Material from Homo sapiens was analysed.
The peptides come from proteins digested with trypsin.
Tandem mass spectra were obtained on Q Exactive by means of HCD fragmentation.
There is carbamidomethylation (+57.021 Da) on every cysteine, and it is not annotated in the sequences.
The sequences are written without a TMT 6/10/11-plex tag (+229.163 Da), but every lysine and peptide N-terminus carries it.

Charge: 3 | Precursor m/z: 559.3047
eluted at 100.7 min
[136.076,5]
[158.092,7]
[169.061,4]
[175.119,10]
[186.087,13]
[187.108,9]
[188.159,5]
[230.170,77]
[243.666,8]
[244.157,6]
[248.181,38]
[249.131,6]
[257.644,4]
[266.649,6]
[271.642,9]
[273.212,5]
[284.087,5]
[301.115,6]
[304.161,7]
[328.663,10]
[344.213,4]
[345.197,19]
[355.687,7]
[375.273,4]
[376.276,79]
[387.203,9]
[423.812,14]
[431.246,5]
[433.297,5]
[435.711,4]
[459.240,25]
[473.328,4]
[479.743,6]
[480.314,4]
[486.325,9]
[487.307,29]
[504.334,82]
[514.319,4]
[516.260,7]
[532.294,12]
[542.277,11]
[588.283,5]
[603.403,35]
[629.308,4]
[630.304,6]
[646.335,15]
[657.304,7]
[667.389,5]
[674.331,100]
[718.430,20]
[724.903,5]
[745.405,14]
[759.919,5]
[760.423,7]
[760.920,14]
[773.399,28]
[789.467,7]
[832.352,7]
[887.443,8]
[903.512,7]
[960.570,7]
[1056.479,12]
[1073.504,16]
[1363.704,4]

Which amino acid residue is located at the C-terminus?
K, lysine.

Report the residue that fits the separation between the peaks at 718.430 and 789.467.
Delta = 71.037; match: alanine (A) (residue mass 71.037).

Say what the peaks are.
ion	m/z
y1	376.276
y2	504.334
y3	603.403
y4	718.430
y5	789.467
y6	903.512
b1	345.197
b2	459.240
b4	674.331
b5	773.399
b6	887.443
b8	1073.504
y2-H2O	486.325
y2-NH3	487.307
y2-NH3++	244.157
b3-H2O	542.277
b4-NH3	657.304
b8-NH3	1056.479
a2	431.246
a3	532.294
a4	646.335
a5	745.405
internal-NA-CO	158.092
internal-NA	186.087
internal-NAD	301.115
intact tag	230.170

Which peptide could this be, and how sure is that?
DNTNVNADVQK 99%

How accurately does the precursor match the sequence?
By calculation the m/z is 559.3054, which means an error of -1.2 ppm.

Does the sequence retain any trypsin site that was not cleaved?
The peptide contains none.

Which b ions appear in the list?
b1, b2, b4, b5, b6 and b8.

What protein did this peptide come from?
E3 ubiquitin-protein ligase MIB1 (MIB1, Q86YT6), residues 939 to 949.